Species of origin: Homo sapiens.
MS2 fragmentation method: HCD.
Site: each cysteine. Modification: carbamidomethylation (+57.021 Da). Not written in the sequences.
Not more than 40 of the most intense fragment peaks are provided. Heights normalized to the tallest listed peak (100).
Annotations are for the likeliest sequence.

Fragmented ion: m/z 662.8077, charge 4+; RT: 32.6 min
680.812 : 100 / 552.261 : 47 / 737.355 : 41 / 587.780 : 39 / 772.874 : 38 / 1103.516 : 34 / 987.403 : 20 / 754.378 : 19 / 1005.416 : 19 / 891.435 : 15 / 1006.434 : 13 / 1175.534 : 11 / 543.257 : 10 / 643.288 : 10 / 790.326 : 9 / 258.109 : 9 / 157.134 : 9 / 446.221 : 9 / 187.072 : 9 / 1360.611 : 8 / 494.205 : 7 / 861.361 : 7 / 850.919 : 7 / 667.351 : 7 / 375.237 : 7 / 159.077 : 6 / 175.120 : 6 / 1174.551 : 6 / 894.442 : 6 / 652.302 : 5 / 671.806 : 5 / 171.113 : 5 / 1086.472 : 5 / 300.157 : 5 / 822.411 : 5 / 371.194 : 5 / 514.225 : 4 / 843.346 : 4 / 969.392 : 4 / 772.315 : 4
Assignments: 175.120 y1 | 375.237 y3 | 667.351 y5 | 754.378 y6 | 891.435 y7 | 446.221 y7++ | 1103.516 y9 | 552.261 y9++ | 1174.551 y10 | 587.780 y10++ | 652.302 y11++ | 1360.611 y12 | 680.812 y12++ | 737.355 y13++ | 772.874 y14++ | 822.411 y15++ | 850.919 y16++ | 894.442 y17++ | 159.077 b2 | 790.326 b8 | 861.361 b9 | 1005.416 b11 | 543.257 y9-H2O++ | 671.806 y12-H2O++ | 514.225 b6-H2O | 772.315 b8-H2O | 843.346 b9-H2O | 987.403 b11-H2O | 1086.472 b12-H2O | 171.113 internal VA | 187.072 internal GE | 258.109 internal QE | 300.157 internal LGE | 371.194 internal ALGE
Match: TGSSAQEEASGVALGEAPDHSYESLR
Estimated probability: 99%
Also possible: none found
Modified residues: none
Formula: C109H170N32O45
Calculated monoisotopic mass: 2647.1998 Da
Precursor mass error: +0.7 ppm
Share of listed intensity explained: 91%
Bond coverage: 16 of 25
From protein: Delta(3,5)-Delta(2,4)-dienoyl-CoA isomerase, mitochondrial (ECH1, Q13011)
Protein's organism: Homo sapiens
Precursor neutral mass: 2647.202 Da